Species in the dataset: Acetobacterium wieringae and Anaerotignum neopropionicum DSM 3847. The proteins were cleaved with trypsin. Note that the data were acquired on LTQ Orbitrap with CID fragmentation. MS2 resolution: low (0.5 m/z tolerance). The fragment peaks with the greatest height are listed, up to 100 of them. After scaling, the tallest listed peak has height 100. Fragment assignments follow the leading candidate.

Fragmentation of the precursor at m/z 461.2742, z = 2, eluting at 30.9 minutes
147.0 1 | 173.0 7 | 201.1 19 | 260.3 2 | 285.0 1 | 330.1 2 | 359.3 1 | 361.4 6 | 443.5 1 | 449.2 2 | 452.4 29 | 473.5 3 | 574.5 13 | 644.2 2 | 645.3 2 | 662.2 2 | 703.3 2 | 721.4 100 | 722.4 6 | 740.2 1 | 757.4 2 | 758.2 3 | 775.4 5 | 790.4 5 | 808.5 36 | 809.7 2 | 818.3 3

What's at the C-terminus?
K, lysine.

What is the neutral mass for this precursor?
920.534 Da = 2 × (m/z − 1.00728).

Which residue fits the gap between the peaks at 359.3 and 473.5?
A residue mass of 114.0, that of asparagine (N), matches the observed gap of 114.2.

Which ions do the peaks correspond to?
mz,ion
260.3,y2+ +LK
359.3,y3+ +V
473.5,y4+ +N
574.5,y5+ +T
721.4,y6+ +F
361.4,y6++
808.5,y7+ +S
201.1,b2+ +IS
449.2,b4+ +FT
775.4,b7+ +NVL
703.3,y6-H2O+
790.4,y7-H2O+
330.1,b3-H2O+
173.0,a2+
452.4,precursor-H2O++
722.4,y6+ isotope

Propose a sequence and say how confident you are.
ISFTNVLK (0.99)

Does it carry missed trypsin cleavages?
There are none.